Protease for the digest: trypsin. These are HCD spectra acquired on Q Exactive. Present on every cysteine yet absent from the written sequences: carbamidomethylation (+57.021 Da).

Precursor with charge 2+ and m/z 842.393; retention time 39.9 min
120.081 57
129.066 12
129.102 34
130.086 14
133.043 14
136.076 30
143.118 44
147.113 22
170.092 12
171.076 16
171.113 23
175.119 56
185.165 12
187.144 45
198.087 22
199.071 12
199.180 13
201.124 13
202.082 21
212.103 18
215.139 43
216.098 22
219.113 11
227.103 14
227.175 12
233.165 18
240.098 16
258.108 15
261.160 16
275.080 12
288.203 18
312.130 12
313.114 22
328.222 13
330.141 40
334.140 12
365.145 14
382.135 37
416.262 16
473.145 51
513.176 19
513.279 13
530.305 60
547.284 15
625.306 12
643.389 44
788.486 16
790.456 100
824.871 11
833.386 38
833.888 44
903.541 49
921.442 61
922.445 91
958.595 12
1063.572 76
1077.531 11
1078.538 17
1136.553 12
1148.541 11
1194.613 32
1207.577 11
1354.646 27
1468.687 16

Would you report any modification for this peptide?
Nope.

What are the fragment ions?
790.456: y6, 1063.572: y8, 530.305: y4, 120.081: immonium F, 175.119: y1, 473.145: b4-NH3, 903.541: y7, 833.888: precursor-H2O++ iso1, 643.389: y5, 330.141: b3, 833.386: precursor-H2O++, 1194.613: y9, 1354.646: y10, 198.087: b2-H2O, 216.098: b2, 313.114: b3-NH3, 202.082: internal SN, 233.165: internal IF-CO, 288.203: y2, 416.262: y3, 1468.687: y11, 261.160: internal IF, 133.043: immonium C(cam), 513.279: y4-NH3, 199.071: b2-NH3, 312.130: b3-H2O, 275.080: internal NC

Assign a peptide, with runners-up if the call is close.
QSNCMCIFINQIR 99%

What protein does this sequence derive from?
Protein RecA (recA, B6ENH8), residues 183 to 195.

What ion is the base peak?
m/z 790.456 is labelled y6, which refers to the last 6 residues (FINQIR), charge 1+.